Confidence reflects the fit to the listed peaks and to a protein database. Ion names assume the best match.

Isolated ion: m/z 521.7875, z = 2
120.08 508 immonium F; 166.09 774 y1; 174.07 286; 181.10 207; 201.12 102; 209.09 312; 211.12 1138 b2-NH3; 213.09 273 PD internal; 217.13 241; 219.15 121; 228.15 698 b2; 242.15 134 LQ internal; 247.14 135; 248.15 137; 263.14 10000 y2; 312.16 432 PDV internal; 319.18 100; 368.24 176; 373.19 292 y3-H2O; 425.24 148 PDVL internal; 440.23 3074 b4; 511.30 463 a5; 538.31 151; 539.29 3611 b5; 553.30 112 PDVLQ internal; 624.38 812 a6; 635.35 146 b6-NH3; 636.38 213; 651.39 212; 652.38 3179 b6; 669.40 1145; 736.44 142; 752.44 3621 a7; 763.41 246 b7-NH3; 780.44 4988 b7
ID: ARPDVLQPF - very strong, 99%
Modifications: none
Formula: C48H75N13O13
Calculated mass: 1041.5607 Da
Mass error: -0.3 ppm
Matched intensity: 90%
Cleavages seen: 6 of 8
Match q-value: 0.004
Observed mass: 1041.560 Da
Termini: one end was not made by the enzyme

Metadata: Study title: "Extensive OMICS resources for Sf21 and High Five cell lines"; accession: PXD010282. The study's record names Spodoptera frugiperda and Trichoplusia ni. The peptides come from proteins digested with trypsin. Charge deconvolution was applied to those fragments whose charge was readable.